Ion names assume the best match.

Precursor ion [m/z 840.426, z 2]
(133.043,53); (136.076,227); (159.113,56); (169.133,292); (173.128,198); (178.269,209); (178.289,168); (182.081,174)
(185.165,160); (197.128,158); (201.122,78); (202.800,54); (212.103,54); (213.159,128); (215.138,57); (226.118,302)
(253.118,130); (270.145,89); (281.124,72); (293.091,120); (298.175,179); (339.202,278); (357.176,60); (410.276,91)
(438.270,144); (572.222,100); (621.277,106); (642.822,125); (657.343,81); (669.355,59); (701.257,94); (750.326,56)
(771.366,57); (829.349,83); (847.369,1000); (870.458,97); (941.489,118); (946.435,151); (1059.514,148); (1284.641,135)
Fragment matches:
y1 182.081
y2 253.118
b2 213.159
b8 870.458
b9 941.489
a2 185.165
Imm-Y 136.076
Ranked matches:
1. VLTAEELNAAQTSVAY 90%
Modified residues: none | Elemental formula: C73H118N18O27 | Monoisotopic mass: 1678.8414 Da | Matched intensity: 17% | Bonds covered: 5 of 15 | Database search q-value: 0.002 | Source protein: Arginine--tRNA ligase, cytoplasmic (RARS1, P54136) | Residues: 485-500 | Measured neutral mass: 1678.837 Da | Cleavage: one end was not made by the enzyme | Order taken from the database: V1-L2, T3-N8, A10-V14

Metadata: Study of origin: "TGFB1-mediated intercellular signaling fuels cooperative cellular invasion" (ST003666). Source species: Homo sapiens. Proteins were digested with trypsin. Fragmentation by HCD; spectra measured on Thermo Orbitrap Fusion Lumos Tribrid.